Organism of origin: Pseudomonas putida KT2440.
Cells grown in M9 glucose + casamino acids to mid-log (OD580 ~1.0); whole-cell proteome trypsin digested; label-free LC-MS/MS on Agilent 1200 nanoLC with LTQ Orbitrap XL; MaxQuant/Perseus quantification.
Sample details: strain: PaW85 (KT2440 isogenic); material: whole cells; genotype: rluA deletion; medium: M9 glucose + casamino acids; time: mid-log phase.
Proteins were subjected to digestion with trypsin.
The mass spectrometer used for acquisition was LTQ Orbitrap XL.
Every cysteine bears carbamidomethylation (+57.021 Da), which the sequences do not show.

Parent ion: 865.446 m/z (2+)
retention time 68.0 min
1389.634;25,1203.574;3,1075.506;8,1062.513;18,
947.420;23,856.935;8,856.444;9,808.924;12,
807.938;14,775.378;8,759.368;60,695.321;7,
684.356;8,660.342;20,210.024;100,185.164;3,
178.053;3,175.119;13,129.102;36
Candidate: LVKGEQKGDDGEIWR, almost certain, 99%
PTMs: none
Molecular formula: C75H120N22O25
Calculated mass: 1728.8795 Da
Backbone bonds with an ion: 8 of 14
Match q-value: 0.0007
Order not shown by the fragments: L1-V2, G4-E5, G8-D9, G11-W14
Annotated peaks:
| m/z | ion |
|---|---|
| 175.119 | y1 |
| 185.164 | a2 |
| 660.342 | y5 |
| 695.321 | y12++ |
| 759.368 | y13++ |
| 775.378 | y6 |
| 856.444 | prec-H2O++ |
| 856.935 | prec-NH3++ |
| 947.420 | y8 |
| 1075.506 | y9 |
| 1203.574 | y10 |
| 1389.634 | y12 |